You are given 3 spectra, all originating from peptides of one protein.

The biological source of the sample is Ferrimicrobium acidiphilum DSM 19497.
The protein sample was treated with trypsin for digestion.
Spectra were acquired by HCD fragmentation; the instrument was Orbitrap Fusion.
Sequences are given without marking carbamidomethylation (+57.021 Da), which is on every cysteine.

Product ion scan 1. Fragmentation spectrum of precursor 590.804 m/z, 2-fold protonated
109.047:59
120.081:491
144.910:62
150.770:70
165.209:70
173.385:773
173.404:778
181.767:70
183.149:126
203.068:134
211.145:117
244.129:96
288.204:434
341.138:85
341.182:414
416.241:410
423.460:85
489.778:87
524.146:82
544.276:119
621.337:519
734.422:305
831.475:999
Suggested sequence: SDFPIFADIR
Reliability: almost certain, 99%
Fragment ions:
288.20,y2
621.34,y5
734.42,y6
831.48,y7
416.24,y7++
489.78,y8++
203.07,b2
183.15,internal-PI-CO
211.15,internal-PI
544.28,internal-PIFAD
120.08,immonium F

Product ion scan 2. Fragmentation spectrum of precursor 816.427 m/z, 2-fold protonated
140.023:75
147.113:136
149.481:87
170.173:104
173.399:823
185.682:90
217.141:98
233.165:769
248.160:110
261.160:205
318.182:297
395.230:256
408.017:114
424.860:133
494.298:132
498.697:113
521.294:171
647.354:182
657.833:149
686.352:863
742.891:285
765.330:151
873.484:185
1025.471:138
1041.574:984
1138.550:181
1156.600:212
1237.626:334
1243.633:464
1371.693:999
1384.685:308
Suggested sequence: FIGASDPAHEIVFTK
Reliability: almost certain, 99%
Fragment ions:
147.11,y1
248.16,y2
395.23,y3
494.30,y4
873.48,y7
1041.57,y9
521.29,y9++
1156.60,y10
1243.63,y11
657.83,y12++
1371.69,y13
686.35,y13++
742.89,y14++
261.16,b2
318.18,b3
1025.47,b10
1138.55,b11
1237.63,b12
1384.69,b13
233.17,a2
647.35,internal-PAHEIV

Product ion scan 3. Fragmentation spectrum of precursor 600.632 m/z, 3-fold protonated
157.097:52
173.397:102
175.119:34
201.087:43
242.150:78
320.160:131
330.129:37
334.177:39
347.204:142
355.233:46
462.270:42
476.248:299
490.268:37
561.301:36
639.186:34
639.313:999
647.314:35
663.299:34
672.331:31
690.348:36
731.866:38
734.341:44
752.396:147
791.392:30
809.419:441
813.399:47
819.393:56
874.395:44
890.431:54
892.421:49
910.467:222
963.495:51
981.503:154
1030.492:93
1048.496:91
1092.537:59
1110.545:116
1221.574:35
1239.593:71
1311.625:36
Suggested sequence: GVYGLAEEATGIYETAR
Reliability: almost certain, 99%
Fragment ions:
175.12,y1
347.20,y3
476.25,y4
639.31,y5
752.40,y6
809.42,y7
910.47,y8
981.50,y9
1110.55,y10
1239.59,y11
157.10,b2
320.16,b3
490.27,b5
561.30,b6
690.35,b7
819.39,b8
890.43,b9
1048.50,b11
963.50,y9-H2O
1092.54,y10-H2O
1221.57,y11-H2O
731.87,y14-H2O++
813.40,y15-H2O++
672.33,b7-H2O
1030.49,b11-H2O
462.27,a5
791.39,a8
201.09,internal-AE
242.15,internal-GLA
330.13,internal-AEE
334.18,internal-YGL

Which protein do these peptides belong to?
Cysteine desulfurase (sufS, A0A0D8FY97).

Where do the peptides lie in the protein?
SDFPIFADIR (15-24), GVYGLAEEATGIYETAR (62-78), FIGASDPAHEIVFTK (84-98).

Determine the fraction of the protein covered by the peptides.
10%, that is 42 of 416 residues.